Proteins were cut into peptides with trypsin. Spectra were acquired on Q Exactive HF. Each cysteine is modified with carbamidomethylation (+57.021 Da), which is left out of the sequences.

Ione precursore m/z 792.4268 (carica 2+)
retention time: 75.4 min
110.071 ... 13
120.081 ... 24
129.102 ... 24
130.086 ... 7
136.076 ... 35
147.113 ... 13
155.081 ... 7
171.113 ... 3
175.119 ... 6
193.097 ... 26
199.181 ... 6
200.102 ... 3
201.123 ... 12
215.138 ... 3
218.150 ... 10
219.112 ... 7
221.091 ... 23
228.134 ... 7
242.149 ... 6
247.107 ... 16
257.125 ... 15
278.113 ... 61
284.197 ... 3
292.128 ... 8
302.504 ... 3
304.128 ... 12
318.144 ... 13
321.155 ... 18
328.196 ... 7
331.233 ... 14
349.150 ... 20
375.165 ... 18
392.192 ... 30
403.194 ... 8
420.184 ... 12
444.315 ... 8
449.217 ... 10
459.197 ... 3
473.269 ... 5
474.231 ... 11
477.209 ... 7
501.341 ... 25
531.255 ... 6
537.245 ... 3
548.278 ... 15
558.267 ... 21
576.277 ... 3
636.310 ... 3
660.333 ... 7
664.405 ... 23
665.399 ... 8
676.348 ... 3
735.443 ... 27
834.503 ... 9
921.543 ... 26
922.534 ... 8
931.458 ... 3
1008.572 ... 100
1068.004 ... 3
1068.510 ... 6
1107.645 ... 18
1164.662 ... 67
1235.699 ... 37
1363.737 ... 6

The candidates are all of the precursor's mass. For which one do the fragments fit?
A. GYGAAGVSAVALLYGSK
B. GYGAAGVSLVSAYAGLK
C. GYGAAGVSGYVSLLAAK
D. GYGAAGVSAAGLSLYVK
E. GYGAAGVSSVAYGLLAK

E: GYGAAGVSSVAYGLLAK. b and y ions that find a matching peak: 13 for A, 13 for B, 14 for C, 13 for D and 20 for E.

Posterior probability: 99%
Fragment matches:
- 129.10: y1-H2O+
- 130.09: y1-NH3+
- 136.08: imm(Y)
- 147.11: y1+
- 171.11: int VA
- 193.10: a2+
- 200.10: int GAA
- 201.12: y2-NH3+
- 218.15: y2+
- 221.09: b2+
- 228.13: int AGV
- 257.13: int GAAG
- 278.11: b3+
- 284.20: int GLL
- 292.13: int YGA
- 321.16: a4+
- 331.23: y3+
- 349.15: b4+
- 392.19: a5+
- 420.18: b5+
- 444.32: y4+
- 449.22: a6+
- 459.20: b6-H2O+
- 477.21: b6+
- 501.34: y5+
- 548.28: a7+
- 558.27: b7-H2O+
- 576.28: b7+
- 664.41: y6+
- 735.44: y7+
- 834.50: y8+
- 921.54: y9+
- 1008.57: y10+
- 1107.65: y11+
- 1164.66: y12+
- 1235.70: y13+
- 1363.74: y15+